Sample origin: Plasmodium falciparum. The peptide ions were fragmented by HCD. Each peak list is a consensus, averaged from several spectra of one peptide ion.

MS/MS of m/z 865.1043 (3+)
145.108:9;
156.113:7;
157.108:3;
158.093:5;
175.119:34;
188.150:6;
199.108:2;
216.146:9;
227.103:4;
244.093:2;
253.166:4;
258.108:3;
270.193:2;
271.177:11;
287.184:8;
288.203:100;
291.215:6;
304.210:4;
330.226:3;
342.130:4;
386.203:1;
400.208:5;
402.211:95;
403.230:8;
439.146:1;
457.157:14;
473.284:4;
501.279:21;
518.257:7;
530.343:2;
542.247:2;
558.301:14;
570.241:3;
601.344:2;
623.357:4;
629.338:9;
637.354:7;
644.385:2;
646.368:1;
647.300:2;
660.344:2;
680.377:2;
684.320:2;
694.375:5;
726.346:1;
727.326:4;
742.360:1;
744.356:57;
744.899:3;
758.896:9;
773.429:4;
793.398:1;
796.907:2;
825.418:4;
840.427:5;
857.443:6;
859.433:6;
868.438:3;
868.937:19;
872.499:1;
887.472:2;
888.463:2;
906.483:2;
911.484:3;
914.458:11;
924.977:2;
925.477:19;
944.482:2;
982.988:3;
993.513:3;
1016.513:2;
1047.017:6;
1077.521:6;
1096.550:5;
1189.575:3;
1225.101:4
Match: [iTRAQ4plex]-AADVGADLSGK[iTRAQ4plex]NEYGIPEDDIR
Chance of being right: 99%
Other candidates: none in contention
Mods: an iTRAQ 4-plex tag on the N-terminus and an iTRAQ 4-plex tag on K11
Peak labels: [(288.20, "y2"), (402.21, "b3"), (175.12, "y1"), (501.28, "b4"), (925.48, "b16 2+"), (868.94, "b15 2+"), (558.30, "b5"), (457.16, "internal-PEDD"), (271.18, "y2-NH3"), (914.46, "y8"), (145.11, "tag ion"), (629.34, "b6"), (216.15, "b1"), (758.90, "b13 2+"), (403.23, "y3"), (287.18, "b2"), (637.35, "b11 2+"), (518.26, "y4"), (857.44, "b8"), (188.15, "a1"), (859.43, "precursor-NH3 3+"), (1047.02, "y18 2+"), (1077.52, "y9"), (158.09, "y1-NH3"), (694.38, "b12 2+"), (1096.55, "y19 2+"), (840.43, "b14 2+"), (342.13, "internal-PED"), (473.28, "a4"), (227.10, "internal-PE"), (727.33, "y6-NH3"), (825.42, "y13 2+"), (330.23, "internal-GK[iTRAQ4plex]"), (570.24, "internal-PEDDI"), (982.99, "y16 2+"), (157.11, "y1-H2O"), (1189.58, "y21 2+"), (199.11, "internal-PE-CO"), (270.19, "y2-H2O"), (796.91, "y12 2+"), (244.09, "internal-NE"), (647.30, "y5"), (530.34, "internal-LSGK[iTRAQ4plex]"), (944.48, "b9"), (601.34, "a6"), (386.20, "y3-NH3"), (793.40, "y21 3+")]